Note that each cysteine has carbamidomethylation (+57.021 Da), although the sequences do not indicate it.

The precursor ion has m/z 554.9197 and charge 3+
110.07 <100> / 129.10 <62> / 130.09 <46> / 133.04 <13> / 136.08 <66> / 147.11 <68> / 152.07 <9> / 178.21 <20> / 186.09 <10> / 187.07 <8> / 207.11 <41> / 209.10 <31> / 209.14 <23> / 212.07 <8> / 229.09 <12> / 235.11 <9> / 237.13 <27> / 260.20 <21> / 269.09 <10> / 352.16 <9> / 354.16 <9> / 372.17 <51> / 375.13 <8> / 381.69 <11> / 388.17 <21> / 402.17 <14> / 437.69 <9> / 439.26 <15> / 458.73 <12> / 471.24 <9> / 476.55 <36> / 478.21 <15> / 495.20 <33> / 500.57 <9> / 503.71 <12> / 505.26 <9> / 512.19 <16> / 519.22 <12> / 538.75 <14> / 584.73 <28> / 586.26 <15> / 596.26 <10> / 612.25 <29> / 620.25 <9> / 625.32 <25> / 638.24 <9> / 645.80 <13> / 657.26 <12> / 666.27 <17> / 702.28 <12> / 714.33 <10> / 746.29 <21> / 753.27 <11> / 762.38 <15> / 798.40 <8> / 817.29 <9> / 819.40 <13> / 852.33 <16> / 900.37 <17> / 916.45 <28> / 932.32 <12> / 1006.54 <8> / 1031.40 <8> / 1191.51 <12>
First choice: unassigned

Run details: Sample species: Borreliella burgdorferi. Conditions of this sample: run type: fraction series; strain: B31-5A4; extract: total proteome, high pH reversed-phase fractionation; fraction: fraction 13.